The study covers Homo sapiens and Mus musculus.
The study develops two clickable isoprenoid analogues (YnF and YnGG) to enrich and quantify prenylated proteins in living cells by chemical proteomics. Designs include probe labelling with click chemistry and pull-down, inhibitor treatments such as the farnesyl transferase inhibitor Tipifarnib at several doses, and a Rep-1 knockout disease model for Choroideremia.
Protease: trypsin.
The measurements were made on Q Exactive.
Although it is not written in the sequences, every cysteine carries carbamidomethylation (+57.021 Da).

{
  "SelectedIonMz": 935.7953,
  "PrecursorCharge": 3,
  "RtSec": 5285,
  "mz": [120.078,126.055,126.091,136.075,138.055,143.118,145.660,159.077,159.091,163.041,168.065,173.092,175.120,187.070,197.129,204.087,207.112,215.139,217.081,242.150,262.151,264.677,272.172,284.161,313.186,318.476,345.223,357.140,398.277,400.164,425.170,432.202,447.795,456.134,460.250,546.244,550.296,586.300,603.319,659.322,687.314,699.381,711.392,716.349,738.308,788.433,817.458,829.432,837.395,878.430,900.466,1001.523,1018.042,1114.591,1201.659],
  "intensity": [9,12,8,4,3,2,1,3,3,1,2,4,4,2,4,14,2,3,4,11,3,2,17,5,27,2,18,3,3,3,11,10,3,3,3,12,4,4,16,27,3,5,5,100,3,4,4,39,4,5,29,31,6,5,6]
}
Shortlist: {"LQALCLSGCSNLTDASLTALGLNCPR": "99%"}
Elemental formula: C115H197N35O40S3
Calculated monoisotopic mass: 2804.3619 Da
Error: +0.8 ppm
Matched intensity: 66%
Neutral mass: 2804.364 Da
Residues the ladder does not order: L1-Q2, L4-C5, S7-S16
Fragment matches: 175.120 -> y1, 272.172 -> y2, 432.202 -> y3, 546.244 -> y4, 659.322 -> y5, 716.349 -> y6, 829.432 -> y7, 900.466 -> y8, 1001.523 -> y9, 1114.591 -> y10, 242.150 -> b2, 313.186 -> b3, 586.300 -> b5, 699.381 -> b6, 159.077 -> int(AS), 173.092 -> int(TA), 187.070 -> int(DA), 197.129 -> int(LT-H2O), 215.139 -> int(LT), 217.081 -> int(TD)